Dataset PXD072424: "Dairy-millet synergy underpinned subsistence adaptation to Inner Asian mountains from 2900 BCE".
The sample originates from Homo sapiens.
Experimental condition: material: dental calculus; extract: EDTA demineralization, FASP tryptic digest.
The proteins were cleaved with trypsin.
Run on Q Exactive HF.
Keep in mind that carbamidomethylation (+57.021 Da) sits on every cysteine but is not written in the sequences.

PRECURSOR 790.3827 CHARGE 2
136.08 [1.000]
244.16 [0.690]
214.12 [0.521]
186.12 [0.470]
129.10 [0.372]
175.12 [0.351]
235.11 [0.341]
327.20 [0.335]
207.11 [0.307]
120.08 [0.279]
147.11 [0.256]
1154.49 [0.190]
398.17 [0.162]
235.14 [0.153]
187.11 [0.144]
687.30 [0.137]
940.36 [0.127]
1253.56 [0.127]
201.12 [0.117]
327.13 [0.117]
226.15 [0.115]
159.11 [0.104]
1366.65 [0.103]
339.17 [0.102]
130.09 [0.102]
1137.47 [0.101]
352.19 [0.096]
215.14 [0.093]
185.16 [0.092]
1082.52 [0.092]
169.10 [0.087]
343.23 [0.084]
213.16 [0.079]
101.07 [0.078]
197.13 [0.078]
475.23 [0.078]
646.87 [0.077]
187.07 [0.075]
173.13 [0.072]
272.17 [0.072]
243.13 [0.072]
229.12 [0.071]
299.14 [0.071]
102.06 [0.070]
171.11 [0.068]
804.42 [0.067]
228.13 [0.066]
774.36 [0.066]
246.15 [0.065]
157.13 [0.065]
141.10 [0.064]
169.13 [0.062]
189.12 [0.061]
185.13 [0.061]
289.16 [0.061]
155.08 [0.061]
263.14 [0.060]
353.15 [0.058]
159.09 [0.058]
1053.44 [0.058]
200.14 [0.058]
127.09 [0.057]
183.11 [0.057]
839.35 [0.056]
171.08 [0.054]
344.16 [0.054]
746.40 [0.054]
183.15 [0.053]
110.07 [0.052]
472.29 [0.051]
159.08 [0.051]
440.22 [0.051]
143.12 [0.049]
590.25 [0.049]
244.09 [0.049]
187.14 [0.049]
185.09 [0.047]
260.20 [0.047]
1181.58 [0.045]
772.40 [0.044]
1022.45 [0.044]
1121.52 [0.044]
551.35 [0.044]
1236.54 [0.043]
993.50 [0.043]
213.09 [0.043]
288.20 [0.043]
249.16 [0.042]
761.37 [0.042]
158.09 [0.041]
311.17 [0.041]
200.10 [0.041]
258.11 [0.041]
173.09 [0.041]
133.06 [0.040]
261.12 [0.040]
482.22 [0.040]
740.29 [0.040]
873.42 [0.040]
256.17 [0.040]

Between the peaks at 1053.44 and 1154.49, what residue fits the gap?
They sit 101.05 apart, and that matches threonine (T) (residue mass 101.05).

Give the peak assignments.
[(102.06, "E immonium"), (133.06, "y1"), (136.08, "Y immonium"), (186.12, "a2"), (214.12, "b2"), (327.20, "b3"), (940.36, "y7"), (1053.44, "y8"), (1137.47, "y9-NH3"), (1154.49, "y9"), (1236.54, "y10-NH3"), (1253.56, "y10"), (1366.65, "y11")]

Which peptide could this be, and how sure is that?
1) NVLVTLYERDEDN (99%)